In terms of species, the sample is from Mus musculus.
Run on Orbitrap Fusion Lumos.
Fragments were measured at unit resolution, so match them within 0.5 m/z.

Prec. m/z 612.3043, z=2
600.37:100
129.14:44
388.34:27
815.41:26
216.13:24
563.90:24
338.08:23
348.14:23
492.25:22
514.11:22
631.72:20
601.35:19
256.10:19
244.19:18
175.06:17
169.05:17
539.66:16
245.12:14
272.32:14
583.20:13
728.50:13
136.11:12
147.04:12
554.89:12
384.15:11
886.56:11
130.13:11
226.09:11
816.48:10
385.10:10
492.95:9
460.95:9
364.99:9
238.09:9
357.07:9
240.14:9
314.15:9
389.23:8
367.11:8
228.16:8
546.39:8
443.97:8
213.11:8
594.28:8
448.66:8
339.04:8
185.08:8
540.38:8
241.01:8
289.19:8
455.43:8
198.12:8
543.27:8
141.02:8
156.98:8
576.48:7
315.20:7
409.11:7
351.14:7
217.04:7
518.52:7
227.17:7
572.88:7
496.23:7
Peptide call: (-nh3)-QEPASKPDVNR 99%
Elemental formula: C51H82N16O19; Calculated mass: 1222.5942 Da; Error: -0.1 ppm; Bonds covered: 8 of 10; From protein: Proline-rich transmembrane protein 2 (Prrt2, E9PUL5); Species: Mus musculus; Residues whose order the peaks leave open: Q1-E2, P7-D8
Peak identities: 156.98 (y1-H2O), 175.06 (y1), 213.11 (a2), 289.19 (y2), 338.08 (b3), 364.99 (y6 2+), 388.34 (y3), 389.23 (y3 isotope), 409.11 (b4), 443.97 (y8 2+), 492.25 (y9 2+), 496.23 (b5), 600.37 (y5), 601.35 (y5 isotope), 728.50 (y6), 815.41 (y7), 816.48 (y7 isotope), 886.56 (y8)